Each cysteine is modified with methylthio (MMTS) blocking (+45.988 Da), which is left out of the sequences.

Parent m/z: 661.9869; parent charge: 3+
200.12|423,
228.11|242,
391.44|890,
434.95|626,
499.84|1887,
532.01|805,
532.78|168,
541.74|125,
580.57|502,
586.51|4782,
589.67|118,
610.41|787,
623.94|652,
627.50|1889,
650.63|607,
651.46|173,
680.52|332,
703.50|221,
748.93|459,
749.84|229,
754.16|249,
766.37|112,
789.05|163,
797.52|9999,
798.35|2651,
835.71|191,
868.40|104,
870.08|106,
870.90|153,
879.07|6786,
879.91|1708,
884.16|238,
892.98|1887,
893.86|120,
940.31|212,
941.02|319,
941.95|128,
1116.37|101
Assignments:
680.52,y10^2+
748.93,y11^2+
499.84,y11^3+
797.52,y12^2+
532.01,y12^3+
879.07,y13^2+
586.51,y13^3+
228.11,b2
391.44,b3
200.12,a2
Best hit: NIYPHNYVDYNRYPR
Posterior probability: 99%
Mods: none | Molecular formula: C91H126N26O25 | Calculated mass: 1982.9387 Da | Precursor mass error: +0.1 ppm | Cleavages seen: 4 of 14 | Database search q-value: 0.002 | Protein match: Myofilin (BEMITA_LOCUS5618, A0A9P0AAH1) | Species: Bemisia tabaci | Observed mass: 1982.939 Da

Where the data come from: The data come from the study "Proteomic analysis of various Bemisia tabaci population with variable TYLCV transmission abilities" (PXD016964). The origin of the sample is Bemisia tabaci. Sample conditions: material: whole adult insects; medium: cotton seedlings. Peptides were produced with trypsin as the protease. Which instrument? LTQ Orbitrap Velos. Low-resolution MS/MS; allow 0.5 m/z on fragment masses.